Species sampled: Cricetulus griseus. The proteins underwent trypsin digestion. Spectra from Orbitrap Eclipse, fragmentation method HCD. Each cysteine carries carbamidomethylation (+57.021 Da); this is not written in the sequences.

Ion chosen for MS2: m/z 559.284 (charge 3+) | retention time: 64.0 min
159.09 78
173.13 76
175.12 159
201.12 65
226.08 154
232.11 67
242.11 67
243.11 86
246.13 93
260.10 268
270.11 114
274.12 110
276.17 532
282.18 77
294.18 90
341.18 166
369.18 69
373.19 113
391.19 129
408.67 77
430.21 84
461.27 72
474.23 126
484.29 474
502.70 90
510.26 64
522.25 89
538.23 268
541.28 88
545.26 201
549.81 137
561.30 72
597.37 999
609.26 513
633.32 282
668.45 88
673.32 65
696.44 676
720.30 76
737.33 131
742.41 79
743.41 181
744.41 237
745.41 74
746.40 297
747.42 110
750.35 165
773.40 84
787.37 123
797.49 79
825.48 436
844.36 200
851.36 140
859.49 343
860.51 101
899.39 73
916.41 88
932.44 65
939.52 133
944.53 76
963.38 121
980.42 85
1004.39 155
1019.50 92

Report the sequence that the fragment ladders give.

Since the precursor at m/z 559.284 has charge 3+, its neutral mass is 1674.830 Da.

y fragments, read from the C-terminus, starting with one water and one proton (19.018):
y1 175.12: +156.10 = R
y2 276.17: +101.05 = T
y3 391.19: +115.02 = D
y4 538.23: +147.04 = M(+15.99)
y5 609.26: +71.03 = A
y6 737.33: +128.07 = Q
y7 851.36: +114.03 = N
y8 980.42: +129.06 = E
MH+ minus the last y ion: 695.42 = a gap of unknown composition

b ladder from the N-terminus, baseline proton = 1.007:
b 484.29: +483.28 = a gap of unknown composition
b 597.37: +113.08 = L/I
b 696.44: +99.07 = V
b 825.48: +129.04 = E
b 939.52: +114.04 = N

These steps get as far as [483.28 Da]LVENQAM(ox)DTR, leaving the gaps open. L is written for L/I.

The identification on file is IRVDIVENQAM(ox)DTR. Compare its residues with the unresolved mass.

The gap of 483.28 is IRVD, calculated 483.281.
Its calculated mass is 1674.836 Da, and the precursor gives 1674.830.

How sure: confident, 99%
Annotation:
| m/z | ion |
|---|---|
| 175.12 | y(1) |
| 276.17 | y(2) |
| 391.19 | y(3) |
| 538.23 | y(4) |
| 609.26 | y(5) |
| 737.33 | y(6) |
| 851.36 | y(7) |
| 980.42 | y(8) |
| 484.29 | b(4) |
| 597.37 | b(5) |
| 696.44 | b(6) |
| 825.48 | b(7) |
| 939.52 | b(8) |
| 474.23 | y(4)-CH4SO |
| 673.32 | y(6)-CH4SO |
| 720.30 | y(6)-NH3 |
| 787.37 | y(7)-CH4SO |
| 916.41 | y(8)-CH4SO |
| 963.38 | y(8)-NH3 |
| 561.30 | b(10)-NH3++ |
| 668.45 | a(6) |
| 797.49 | a(7) |
| 243.11 | internal NQ |